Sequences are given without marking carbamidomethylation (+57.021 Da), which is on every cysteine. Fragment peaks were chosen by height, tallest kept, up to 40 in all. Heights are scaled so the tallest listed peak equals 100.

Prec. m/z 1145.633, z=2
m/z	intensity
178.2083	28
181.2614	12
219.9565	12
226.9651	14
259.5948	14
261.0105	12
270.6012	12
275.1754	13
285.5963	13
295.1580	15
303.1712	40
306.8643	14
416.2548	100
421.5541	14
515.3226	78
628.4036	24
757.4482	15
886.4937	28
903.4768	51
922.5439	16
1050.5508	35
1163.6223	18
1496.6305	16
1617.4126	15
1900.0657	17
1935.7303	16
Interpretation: (+26)-IYLVLEELQLFPETVAATSK
Certainty: 40%
Alternative assignments: another sequence or form [60%]
Fragment annotation:
y9 903.4768
y10 1050.5508
y11 1163.6223
b2 303.1712
b3 416.2548
b4 515.3226
b5 628.4036
b6 757.4482
b7 886.4937
a2 275.1754

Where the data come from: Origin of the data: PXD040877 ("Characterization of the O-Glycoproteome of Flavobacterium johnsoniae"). The origin of the sample is Flavobacterium johnsoniae UW101. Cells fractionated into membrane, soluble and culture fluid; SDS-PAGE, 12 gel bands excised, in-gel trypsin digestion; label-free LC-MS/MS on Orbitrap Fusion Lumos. Recorded for this sample: strain: UW101; extract: SDS-PAGE gel bands, trypsin digest. Protease used: trypsin. Acquisition was done on Orbitrap Fusion Lumos.